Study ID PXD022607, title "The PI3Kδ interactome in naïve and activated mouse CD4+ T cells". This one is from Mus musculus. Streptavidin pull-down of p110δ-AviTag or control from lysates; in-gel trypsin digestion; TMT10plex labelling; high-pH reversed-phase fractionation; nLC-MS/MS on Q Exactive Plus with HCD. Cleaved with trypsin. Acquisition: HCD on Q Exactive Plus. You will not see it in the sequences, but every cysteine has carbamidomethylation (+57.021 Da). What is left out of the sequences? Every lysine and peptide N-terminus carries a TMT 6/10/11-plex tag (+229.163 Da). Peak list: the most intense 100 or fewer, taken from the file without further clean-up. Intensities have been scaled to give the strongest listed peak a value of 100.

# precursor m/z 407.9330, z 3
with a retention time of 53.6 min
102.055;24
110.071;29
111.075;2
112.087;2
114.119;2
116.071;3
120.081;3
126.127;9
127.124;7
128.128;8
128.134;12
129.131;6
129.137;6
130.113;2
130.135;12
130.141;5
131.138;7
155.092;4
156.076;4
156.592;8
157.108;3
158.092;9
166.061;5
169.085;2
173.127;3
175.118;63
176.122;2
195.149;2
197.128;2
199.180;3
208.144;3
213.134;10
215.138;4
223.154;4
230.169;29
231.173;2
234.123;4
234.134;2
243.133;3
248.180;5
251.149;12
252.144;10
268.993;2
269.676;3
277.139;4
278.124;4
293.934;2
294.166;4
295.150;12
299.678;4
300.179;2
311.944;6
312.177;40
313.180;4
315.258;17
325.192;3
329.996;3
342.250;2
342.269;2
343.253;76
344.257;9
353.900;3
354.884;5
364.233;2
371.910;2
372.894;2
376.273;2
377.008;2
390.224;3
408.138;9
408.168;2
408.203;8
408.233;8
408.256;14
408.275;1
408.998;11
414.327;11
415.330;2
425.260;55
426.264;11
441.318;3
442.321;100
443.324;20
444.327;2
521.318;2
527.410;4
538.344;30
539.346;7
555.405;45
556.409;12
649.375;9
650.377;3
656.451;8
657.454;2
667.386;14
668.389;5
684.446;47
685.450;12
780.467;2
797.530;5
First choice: LVLEILHR
How sure: very strong, 99%
Molecular formula: C54[13C]4H101N14[15N]O13
Mass error: -3.0 ppm
Intensity explained: 84%
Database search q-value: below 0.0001
Matched peaks: 175.118 y(1), 312.177 y(2), 156.592 y(2)^2+, 425.260 y(3), 213.134 y(3)^2+, 538.344 y(4), 269.676 y(4)^2+, 667.386 y(5), 780.467 y(6), 343.253 b(1), 442.321 b(2), 555.405 b(3), 684.446 b(4), 797.530 b(5), 157.108 y(1)-H2O, 158.092 y(1)-NH3, 294.166 y(2)-H2O, 295.150 y(2)-NH3, 521.318 y(4)-NH3, 649.375 y(5)-H2O, 325.192 y(5)-H2O^2+, 315.258 a(1), 414.327 a(2), 527.410 a(3), 656.451 a(4), 215.138 int LE-CO, 223.154 int LH-CO, 243.133 int LE, 251.149 int LH, 364.233 int ILH, 102.055 imm E, 110.071 imm H, 112.087 imm R-NH3, 230.169 tag ion, 126.127 tag reporter, 127.124 tag reporter, 128.128 tag reporter, 128.134 tag reporter, 129.131 tag reporter, 129.137 tag reporter, 130.135 tag reporter, 130.141 tag reporter, 131.138 tag reporter, 111.075 imm H isotope, 176.122 y(1) isotope, 231.173 tag ion isotope, 313.180 y(2) isotope, 344.257 b(1) isotope, 415.330 a(2) isotope, 426.264 y(3) isotope, 443.324 b(2) isotope, 444.327 b(2) 2nd isotope, 539.346 y(4) isotope, 556.409 b(3) isotope, 650.377 y(5)-H2O isotope, 657.454 a(4) isotope, 668.389 y(5) isotope, 685.450 b(4) isotope